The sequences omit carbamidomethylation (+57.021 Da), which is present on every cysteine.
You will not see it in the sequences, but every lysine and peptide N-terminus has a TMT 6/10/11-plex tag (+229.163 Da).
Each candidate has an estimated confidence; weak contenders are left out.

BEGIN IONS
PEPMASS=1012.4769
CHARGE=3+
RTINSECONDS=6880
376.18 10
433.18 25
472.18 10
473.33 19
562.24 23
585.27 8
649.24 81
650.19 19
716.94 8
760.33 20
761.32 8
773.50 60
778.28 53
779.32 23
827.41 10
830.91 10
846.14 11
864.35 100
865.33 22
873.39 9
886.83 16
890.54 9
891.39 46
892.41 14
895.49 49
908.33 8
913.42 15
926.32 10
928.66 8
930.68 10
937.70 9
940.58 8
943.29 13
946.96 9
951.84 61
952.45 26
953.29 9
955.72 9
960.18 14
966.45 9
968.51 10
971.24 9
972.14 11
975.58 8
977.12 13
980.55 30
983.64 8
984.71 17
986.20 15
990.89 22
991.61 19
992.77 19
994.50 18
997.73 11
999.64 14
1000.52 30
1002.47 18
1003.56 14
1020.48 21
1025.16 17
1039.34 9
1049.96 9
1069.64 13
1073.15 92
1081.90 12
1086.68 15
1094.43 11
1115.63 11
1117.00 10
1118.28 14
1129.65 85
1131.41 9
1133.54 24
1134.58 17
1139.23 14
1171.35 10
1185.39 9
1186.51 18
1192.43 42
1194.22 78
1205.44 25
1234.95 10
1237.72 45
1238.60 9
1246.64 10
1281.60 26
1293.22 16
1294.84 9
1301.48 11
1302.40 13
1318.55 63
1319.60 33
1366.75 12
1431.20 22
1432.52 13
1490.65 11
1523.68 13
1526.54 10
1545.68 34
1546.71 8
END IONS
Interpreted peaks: 433.18: y3 | 562.24: y4 | 649.24: y5 | 778.28: y6 | 891.39: y7 | 1020.48: y8 | 1133.54: y9 | 1246.64: y10 | 1490.65: y12 | 980.55: y16++ | 1086.68: y18++ | 864.35: b6 | 1205.44: b9 | 1318.55: b10 | 1432.52: b11 | 1545.68: b12 | 773.50: b12++ | 830.91: b13++ | 895.49: b14++ | 951.84: b15++ | 1073.15: b17++ | 1129.65: b18++ | 1194.22: b19++ | 1237.72: b20++ | 1431.20: b23++ | 760.33: y6-H2O | 873.39: y7-H2O | 999.64: b16-H2O++ | 1293.22: b21-H2O++ | 650.19: y5 isotope | 779.32: y6 isotope | 865.33: b6 isotope | 892.41: y7 isotope | 1134.58: y9 isotope | 1319.60: b10 isotope | 1546.71: b12 isotope
ID: GMEADMPDEINIDELLELESEEER, 99%
Molecular formula: C123[13C]4H204N29[15N]O51S2
Mass error: +8.3 ppm
Intensity explained: 61%
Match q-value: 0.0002
Measured neutral mass: 3034.409 Da
Order taken from the database: G1-M6, P7-D8

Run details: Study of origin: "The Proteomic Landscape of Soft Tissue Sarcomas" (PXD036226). The sample was taken from Homo sapiens. The digest was prepared with trypsin. Recorded with CID fragmentation (instrument: Orbitrap Fusion Lumos). The fragment scans are low resolution (about ±0.5 m/z).